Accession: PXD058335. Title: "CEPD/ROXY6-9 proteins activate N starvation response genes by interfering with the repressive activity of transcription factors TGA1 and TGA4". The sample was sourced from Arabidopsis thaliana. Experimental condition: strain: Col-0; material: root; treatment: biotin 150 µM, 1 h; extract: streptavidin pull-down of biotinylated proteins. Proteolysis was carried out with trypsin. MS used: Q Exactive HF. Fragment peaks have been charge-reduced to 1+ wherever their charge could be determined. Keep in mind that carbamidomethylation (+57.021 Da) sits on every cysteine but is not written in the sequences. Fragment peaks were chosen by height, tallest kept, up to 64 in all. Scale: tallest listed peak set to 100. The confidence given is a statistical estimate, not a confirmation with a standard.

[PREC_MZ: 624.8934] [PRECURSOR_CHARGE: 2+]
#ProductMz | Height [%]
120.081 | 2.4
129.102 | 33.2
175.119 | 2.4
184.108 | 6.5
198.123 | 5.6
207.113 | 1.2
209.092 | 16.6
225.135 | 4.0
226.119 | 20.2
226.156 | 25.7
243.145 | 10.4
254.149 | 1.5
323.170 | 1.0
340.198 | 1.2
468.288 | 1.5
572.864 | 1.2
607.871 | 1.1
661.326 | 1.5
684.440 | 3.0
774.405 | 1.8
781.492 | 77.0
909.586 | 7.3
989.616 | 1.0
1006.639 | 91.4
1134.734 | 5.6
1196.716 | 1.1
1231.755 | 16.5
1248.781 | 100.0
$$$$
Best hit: NKPKPPVIVTR
Assignment confidence: near certain
PTMs: none; Mass error: +0.7 ppm; Explained intensity: 80%; Bonds covered: 6 of 10; Observed mass: 1247.772 Da; Order not shown by the fragments: P6-T10
What each peak is: 175.119 [y_1], 225.135 [b_2-H2O], 226.119 [b_2-NH3], 226.156 [int(KP)], 243.145 [b_2], 323.170 [b_3-NH3], 340.198 [b_3], 468.288 [b_4], 684.440 [y_6], 781.492 [y_7], 909.586 [y_8], 989.616 [y_9-NH3], 1006.639 [y_9], 1134.734 [y_10], 1248.781 [precursor]